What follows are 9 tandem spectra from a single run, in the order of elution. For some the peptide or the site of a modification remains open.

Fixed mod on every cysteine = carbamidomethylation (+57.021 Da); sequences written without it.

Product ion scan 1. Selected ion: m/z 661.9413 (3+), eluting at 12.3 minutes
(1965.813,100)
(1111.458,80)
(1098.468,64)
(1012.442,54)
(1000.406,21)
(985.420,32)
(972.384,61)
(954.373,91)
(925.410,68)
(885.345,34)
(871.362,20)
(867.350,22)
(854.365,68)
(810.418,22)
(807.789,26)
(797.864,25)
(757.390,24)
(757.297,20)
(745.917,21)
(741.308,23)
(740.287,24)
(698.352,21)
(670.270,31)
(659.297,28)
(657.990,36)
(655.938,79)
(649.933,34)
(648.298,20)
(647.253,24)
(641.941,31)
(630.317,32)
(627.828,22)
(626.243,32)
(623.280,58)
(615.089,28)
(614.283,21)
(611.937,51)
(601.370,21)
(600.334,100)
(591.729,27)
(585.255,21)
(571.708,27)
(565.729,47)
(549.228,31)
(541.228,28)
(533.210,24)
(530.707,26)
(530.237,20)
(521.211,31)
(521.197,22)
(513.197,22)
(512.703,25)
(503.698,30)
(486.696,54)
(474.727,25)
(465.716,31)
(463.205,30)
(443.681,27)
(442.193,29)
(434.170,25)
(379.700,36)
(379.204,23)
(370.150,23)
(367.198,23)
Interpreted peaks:
  600.33 y6
  854.37 y8
  925.41 y9
  463.21 y9++
  1012.44 y10
  670.27 b6
  757.30 b7
  885.35 b8
  972.38 b9
  486.70 b9++
  565.73 b11++
  541.23 y11-H2O++
  370.15 b7-H2O++
  867.35 b8-H2O
  434.17 b8-H2O++
  954.37 b9-H2O
  521.21 b10-H2O++
  655.94 p-H2O+++
  367.20 PPAT internal
Call: THCVGDSQSSASS(ph)PPATSK
Reliability: 0.75
Other candidates: THCVGDSQSSAS(ph)SPPATSK - 0.15

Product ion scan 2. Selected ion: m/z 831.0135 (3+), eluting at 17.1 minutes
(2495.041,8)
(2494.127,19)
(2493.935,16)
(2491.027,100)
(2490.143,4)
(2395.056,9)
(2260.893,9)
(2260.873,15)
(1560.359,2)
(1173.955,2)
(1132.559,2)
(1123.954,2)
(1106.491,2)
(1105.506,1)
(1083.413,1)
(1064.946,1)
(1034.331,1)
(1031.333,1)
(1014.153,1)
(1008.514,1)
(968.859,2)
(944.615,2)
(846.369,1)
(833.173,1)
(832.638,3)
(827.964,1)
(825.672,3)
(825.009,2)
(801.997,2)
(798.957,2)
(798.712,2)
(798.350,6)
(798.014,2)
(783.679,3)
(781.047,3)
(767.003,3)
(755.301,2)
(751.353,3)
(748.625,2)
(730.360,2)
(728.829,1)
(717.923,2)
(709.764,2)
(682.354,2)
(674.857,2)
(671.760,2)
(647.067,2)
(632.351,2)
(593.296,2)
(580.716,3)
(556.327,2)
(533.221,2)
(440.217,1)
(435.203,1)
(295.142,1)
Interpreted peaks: none
Call: no peptide assigned

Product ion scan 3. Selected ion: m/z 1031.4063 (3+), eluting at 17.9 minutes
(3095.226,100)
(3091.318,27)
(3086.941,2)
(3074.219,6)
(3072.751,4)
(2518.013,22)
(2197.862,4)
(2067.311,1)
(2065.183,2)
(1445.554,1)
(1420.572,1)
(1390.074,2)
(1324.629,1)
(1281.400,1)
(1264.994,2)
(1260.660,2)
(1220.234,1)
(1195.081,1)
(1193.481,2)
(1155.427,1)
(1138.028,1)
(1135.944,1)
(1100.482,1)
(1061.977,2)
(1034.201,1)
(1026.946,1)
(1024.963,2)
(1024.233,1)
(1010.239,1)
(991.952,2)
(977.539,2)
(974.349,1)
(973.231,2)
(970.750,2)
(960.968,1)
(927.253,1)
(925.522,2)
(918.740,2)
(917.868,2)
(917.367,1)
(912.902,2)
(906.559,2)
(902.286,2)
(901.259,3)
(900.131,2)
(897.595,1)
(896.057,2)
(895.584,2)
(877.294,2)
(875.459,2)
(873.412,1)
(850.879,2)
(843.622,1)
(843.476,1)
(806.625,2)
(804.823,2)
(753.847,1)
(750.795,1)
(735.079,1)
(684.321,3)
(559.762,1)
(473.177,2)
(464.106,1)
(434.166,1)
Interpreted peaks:
  917.37 y20++
  2197.86 y23
  1155.43 b26++
  917.87 y20++ isotope
Call: SGGNSYGSGGASYNPGSHGGY(ph)GGGSGGGSSYQGK
Reliability: 0.25
Other candidates: SGGNSYGSGGASYNPGSHGGYGGGS(ph)GGGSSYQGK - 0.10; SGGNSYGSGGASYNPGSHGGYGGGSGGGS(ph)SYQGK - 0.05; SGGNSYGSGGASYNPGSHGGYGGGSGGGSS(ph)YQGK - 0.05; none of these - 0.55

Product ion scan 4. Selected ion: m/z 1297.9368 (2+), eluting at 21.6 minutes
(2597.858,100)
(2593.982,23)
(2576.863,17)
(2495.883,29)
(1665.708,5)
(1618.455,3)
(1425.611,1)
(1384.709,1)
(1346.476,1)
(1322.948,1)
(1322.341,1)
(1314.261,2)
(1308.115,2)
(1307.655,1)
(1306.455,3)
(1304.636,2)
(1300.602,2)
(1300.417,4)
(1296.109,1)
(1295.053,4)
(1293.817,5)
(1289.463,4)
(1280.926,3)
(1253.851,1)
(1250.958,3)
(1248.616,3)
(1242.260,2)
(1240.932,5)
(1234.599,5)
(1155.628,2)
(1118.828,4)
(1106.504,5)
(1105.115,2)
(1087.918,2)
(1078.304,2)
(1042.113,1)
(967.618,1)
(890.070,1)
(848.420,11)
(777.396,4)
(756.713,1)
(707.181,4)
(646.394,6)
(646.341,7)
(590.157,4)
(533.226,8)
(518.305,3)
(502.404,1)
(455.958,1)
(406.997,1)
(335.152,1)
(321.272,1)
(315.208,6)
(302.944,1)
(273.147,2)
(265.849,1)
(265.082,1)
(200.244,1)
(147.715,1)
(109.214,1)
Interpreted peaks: none
Call: no confident match

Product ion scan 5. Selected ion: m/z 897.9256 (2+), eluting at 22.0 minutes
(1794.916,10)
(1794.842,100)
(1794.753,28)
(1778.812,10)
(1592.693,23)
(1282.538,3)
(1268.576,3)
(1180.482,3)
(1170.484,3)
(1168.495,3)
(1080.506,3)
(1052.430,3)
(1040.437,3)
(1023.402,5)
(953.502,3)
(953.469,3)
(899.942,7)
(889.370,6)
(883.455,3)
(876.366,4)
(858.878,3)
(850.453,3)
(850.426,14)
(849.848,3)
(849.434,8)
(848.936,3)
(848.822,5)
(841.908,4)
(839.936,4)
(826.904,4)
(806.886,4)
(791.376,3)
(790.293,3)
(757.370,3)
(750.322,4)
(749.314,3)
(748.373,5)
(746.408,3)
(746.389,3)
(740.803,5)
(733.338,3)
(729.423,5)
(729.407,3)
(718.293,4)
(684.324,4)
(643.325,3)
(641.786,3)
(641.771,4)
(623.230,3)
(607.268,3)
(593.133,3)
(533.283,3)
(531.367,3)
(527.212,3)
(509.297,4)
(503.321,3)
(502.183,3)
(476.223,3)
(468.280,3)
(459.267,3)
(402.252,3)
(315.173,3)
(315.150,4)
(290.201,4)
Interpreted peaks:
  1040.44 y11
  1168.50 y12
  1282.54 y13
  641.77 y13++
  749.31 y15++
  883.46 b8
  1023.40 y11-NH3
  740.80 y15-NH3++
  1592.69 y16-H2O
  953.47 b9-NH3
  848.94 p-H3PO4++
Call: LALSQNQQSSGAAGPT(ph)GK
Reliability: 0.45
Other candidates: LALSQNQQSS(ph)GAAGPTGK - 0.35; LALSQNQQS(ph)SGAAGPTGK - 0.10

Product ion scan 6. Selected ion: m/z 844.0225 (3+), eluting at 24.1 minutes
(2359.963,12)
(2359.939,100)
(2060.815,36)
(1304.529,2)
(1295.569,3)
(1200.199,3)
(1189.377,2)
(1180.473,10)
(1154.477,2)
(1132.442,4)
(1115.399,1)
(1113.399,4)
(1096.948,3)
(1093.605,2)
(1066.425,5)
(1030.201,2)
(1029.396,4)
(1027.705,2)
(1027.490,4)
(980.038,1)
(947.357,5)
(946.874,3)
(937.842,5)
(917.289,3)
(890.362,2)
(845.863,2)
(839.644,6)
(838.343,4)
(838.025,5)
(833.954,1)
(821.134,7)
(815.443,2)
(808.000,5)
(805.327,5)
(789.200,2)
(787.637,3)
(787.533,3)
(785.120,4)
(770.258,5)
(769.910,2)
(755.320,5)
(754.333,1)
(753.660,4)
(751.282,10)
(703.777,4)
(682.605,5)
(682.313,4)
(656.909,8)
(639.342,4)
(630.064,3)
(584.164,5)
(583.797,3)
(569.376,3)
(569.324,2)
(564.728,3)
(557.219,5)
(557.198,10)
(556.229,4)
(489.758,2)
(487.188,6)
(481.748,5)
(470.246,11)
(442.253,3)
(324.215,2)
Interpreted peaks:
  755.32 y5
  2060.82 y19
  1066.43 y20++
  2359.94 y22
  1180.47 y22++
  470.25 b5
  838.34 p-NH3+++
Call: AVPMAPAPAS(ph)PGSSNDSSARS(ph)QER
Reliability: 0.15
Other candidates: AVPMAPAPASPGSSNDS(ph)SARS(ph)QER - 0.05; AVPMAPAPASPGS(ph)SNDSSARS(ph)QER - 0.05; AVPMAPAPASPGSS(ph)NDSSARS(ph)QER - 0.05; none of these - 0.70

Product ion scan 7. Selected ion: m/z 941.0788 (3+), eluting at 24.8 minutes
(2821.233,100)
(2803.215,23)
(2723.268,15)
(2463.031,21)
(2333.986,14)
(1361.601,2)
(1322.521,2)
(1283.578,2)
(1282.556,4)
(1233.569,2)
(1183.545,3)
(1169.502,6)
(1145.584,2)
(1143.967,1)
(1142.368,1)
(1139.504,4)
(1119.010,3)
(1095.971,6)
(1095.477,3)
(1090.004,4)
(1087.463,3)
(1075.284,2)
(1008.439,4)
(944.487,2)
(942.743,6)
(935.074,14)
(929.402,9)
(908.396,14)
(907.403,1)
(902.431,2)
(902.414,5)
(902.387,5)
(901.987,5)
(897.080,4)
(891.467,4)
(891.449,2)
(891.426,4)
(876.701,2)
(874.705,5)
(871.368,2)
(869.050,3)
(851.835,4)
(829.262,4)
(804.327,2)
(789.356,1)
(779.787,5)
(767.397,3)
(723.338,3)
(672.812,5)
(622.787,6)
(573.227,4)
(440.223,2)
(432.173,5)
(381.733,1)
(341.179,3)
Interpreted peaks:
  672.81 y13++
  851.84 y15++
  1008.44 y18++
  1095.48 y20++
  2333.99 y22
  2463.03 y23
  1282.56 y24++
  1361.60 y26++
  907.40 b10
  1139.50 y11-NH3
  1145.58 y12-H3PO4
  1090.00 y21-H3PO4++
  1233.57 y24-H3PO4++
  341.18 b4-H2O
  935.07 p-H2O+++
  2821.23 p
  1095.97 y20++ isotope
Call: VTGTEGSSSTLVDY(ph)TSTSSTGGS(ph)PVRK
Reliability: 0.50
Other candidates: VTGTEGSSSTLVDY(ph)TSTSS(ph)TGGSPVRK - 0.05; VTGTEGSSSTLVDY(ph)TSTS(ph)STGGSPVRK - 0.05; VTGTEGSSSTLVDY(ph)TSTSST(ph)GGSPVRK - 0.05; none of these - 0.35

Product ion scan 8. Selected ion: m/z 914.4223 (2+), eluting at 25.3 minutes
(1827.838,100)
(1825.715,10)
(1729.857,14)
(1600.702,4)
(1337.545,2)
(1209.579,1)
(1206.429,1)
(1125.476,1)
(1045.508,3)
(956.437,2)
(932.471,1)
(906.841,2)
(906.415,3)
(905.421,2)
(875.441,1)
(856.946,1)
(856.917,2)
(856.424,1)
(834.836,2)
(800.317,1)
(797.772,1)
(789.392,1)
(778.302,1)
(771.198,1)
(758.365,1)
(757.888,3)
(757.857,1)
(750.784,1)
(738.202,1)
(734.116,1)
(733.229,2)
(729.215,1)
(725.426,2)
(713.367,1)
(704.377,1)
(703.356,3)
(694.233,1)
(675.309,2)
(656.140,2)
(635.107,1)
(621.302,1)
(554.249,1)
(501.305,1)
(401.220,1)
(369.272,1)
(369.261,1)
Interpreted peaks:
  501.31 y4
  1125.48 y9
  1600.70 y14
  703.36 b7
  1045.51 b10
Call: NLTSSSLNDIS(ph)DKPEK
Reliability: 0.25
Other candidates: NLTSSS(ph)LNDISDKPEK - 0.20; NLTSS(ph)SLNDISDKPEK - 0.15; NLTS(ph)SSLNDISDKPEK - 0.15; none of these - 0.25

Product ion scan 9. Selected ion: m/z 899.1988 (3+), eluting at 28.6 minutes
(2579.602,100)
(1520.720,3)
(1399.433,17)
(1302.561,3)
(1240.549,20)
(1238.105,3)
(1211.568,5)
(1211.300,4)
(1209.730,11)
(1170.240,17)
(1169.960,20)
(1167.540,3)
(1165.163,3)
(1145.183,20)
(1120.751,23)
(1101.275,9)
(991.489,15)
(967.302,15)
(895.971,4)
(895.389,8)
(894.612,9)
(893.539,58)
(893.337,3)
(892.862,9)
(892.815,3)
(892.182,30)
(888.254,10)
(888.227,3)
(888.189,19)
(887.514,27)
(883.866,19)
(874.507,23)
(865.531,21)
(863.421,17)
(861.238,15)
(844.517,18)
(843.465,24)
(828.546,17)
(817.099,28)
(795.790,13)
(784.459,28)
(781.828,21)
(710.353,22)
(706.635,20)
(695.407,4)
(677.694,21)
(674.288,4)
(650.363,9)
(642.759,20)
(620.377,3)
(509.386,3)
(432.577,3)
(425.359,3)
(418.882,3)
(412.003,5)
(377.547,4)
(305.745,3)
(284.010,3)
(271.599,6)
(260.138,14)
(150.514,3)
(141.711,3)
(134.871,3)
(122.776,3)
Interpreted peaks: none
Call: no reliable match

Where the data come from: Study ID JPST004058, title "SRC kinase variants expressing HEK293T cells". Biological source: Homo sapiens. Lysate digested with EasyPep Mini kit; phosphopeptides enriched with High-Select TiO2 kit; LC-MS/MS. The sample: strain: HEK293T; material: cell lysate; extract: TiO2 phosphopeptide enrichment. The proteins underwent trypsin digestion.